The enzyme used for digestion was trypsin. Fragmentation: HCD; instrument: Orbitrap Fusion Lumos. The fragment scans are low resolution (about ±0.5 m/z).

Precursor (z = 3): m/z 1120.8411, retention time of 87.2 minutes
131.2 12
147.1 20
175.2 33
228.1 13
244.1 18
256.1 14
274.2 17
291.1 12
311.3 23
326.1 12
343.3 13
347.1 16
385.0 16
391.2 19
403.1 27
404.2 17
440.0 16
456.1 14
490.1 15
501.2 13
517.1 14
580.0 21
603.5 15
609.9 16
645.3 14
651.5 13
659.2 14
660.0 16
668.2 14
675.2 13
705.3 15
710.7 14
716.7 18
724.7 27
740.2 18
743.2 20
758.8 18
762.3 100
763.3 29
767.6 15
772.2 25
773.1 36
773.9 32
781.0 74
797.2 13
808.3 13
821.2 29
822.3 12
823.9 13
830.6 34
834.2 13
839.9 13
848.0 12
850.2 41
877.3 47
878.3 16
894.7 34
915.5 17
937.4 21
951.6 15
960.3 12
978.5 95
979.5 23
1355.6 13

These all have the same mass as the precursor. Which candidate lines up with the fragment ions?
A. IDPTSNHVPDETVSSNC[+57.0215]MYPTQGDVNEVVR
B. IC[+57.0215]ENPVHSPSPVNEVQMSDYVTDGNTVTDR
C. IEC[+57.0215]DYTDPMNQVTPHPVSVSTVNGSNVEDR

Answer: B

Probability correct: 0.99
Assigned peaks: 762.3: y7; 978.5: y9; 781.0: b14²⁺; 877.3: y8; 850.2: b7; 830.6: b15²⁺; 894.7: b16²⁺; 175.2: y1; 763.3: y7+i; 403.1: b3; 979.5: y9+i; 937.4: b8; 391.2: y3; 274.2: b2; 878.3: y8+i; 609.9: b11²⁺; 385.0: b3-H2O; 490.1: y4 or y9²⁺; 705.3: y6; 659.2: b12²⁺; 517.1: b4; 256.1: b2-H2O; 1355.6: y12